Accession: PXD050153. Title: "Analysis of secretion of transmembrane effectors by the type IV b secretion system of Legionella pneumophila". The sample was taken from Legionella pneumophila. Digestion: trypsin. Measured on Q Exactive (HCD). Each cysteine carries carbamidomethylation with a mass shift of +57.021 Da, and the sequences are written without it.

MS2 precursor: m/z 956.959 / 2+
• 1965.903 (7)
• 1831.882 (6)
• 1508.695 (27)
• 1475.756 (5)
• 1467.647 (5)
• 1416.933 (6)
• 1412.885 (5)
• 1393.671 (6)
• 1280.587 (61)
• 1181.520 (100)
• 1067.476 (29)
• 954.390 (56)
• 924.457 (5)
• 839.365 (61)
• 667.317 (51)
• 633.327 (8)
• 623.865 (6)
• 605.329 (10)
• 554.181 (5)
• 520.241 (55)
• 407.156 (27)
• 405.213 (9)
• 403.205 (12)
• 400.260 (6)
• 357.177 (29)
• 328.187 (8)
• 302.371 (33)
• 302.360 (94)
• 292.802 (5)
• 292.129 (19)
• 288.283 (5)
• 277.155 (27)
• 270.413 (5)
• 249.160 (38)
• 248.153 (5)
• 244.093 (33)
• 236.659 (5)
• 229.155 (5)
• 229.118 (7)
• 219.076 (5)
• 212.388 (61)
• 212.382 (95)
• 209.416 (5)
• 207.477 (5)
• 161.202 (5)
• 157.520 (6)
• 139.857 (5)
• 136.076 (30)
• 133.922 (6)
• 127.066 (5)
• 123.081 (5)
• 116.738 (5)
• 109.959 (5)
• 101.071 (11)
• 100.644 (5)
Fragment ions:
1181.520: y10
839.365: y7
1280.587: y11
954.390: y8
520.241: b4
667.317: y5
249.160: a2
244.093: int. QD
136.076: immonium Y
357.177: int. QDI
1067.476: y9
407.156: int. YQD
1508.695: y13
277.155: b2
292.129: int. YQ
403.205: y3
101.071: immonium Q
605.329: a5
405.213: b3
633.327: b5
328.187: int. DIV
229.118: int. DI
1393.671: y12
First choice: LYQDIVNLDGDYTNNR
Posterior probability: 99%
Chemical formula: C82H125N23O30 | Calculated monoisotopic mass: 1911.8963 Da | Share of listed intensity explained: 62% | Bond coverage: 10 of 15 | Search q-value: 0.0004 | Protein: Type 4 apparatus protein DotN (dotN, Q5ZYB7) | Location: 61-76 | Residues the ladder does not order: L1-Y2, G10-D11, Y12-T13, N14-R16